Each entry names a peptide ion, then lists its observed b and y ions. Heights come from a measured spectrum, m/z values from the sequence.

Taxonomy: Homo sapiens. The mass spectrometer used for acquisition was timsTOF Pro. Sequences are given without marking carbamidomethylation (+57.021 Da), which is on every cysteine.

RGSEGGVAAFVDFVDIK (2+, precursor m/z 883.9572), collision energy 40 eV
260.197 <31%> y2+
375.224 <39%> y3+
430.204 <35%> b4+
487.226 <63%> b5+
544.247 <61%> b6+
621.361 <47%> y5+
643.316 <70%> b7+
714.353 <63%> b8+
736.388 <47%> y6+
785.390 <29%> b9+
835.456 <100%> y7+
932.458 <11%> b10+
982.524 <11%> y8+
1031.527 <34%> b11+
1146.554 <45%> b12+

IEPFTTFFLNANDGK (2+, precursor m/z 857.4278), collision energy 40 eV
204.134 <76%> y2+
243.134 <100%> b2+
319.161 <63%> y3+
487.255 <41%> b4+
504.241 <79%> y5+
588.303 <64%> b5+
618.284 <69%> y6+
689.350 <25%> b6+
731.368 <44%> y7+
836.419 <25%> b7+
878.437 <85%> y8+
983.487 <41%> b8+
1025.505 <36%> y9+
1126.553 <49%> y10+
1210.614 <31%> b10+
1227.600 <73%> y11+
1281.651 <66%> b11+
1471.722 <43%> y13+

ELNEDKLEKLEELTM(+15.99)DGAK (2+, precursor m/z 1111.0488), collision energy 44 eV
275.171 <97%> y3+
357.177 <78%> b3+
390.198 <38%> y4+
486.219 <83%> b4+
537.234 <100%> y5+
601.246 <70%> b5+
638.281 <17%> y6+
729.341 <59%> b6+
751.365 <51%> y7+
842.425 <36%> b7+
971.468 <80%> b8+
1099.563 <77%> b9+
1122.535 <77%> y10+
1492.756 <65%> y13+

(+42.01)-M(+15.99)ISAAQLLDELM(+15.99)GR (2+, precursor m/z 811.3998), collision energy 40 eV
190.053 <100%> b1+
303.137 <74%> b2+
379.176 <24%> y3+
390.169 <28%> b3+
461.206 <60%> b4+
492.260 <66%> y4+
532.244 <72%> b5+
621.302 <28%> y5+
660.302 <34%> b6+
736.329 <48%> y6+
773.386 <78%> b7+
849.413 <30%> y7+
962.498 <50%> y8+
1090.556 <59%> y9+